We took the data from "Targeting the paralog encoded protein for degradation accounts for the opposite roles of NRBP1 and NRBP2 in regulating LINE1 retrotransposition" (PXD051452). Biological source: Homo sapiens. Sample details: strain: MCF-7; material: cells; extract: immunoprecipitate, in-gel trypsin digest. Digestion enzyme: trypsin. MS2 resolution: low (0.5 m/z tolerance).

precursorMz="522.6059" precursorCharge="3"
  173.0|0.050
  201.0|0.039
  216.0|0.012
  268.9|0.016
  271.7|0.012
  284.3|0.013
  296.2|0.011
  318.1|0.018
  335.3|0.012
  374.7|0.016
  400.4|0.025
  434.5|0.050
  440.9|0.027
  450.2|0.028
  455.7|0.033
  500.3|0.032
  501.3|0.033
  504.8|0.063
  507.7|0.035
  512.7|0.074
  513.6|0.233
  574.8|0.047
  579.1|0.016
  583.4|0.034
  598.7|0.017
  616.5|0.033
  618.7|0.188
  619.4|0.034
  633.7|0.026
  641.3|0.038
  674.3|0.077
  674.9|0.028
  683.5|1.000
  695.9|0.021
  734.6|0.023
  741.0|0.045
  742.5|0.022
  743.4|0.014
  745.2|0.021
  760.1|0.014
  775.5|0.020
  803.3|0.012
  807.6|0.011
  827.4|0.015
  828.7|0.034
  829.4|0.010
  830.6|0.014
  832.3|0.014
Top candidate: LREEAAPEQAAAGPR
Posterior probability: 90%
Competing matches: n/a
Mods: none
Formula: C65H108N22O23
Error: +0.1 ppm
Explained intensity: 3%
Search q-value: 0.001
Protein match: Isoform 2 of Probable gluconokinase (IDNK, Q5T6J7-2)
Protein positions: 45-59
Protein's organism: Homo sapiens
Observed mass: 1564.796 Da
Peak assignments: 512.7 b9++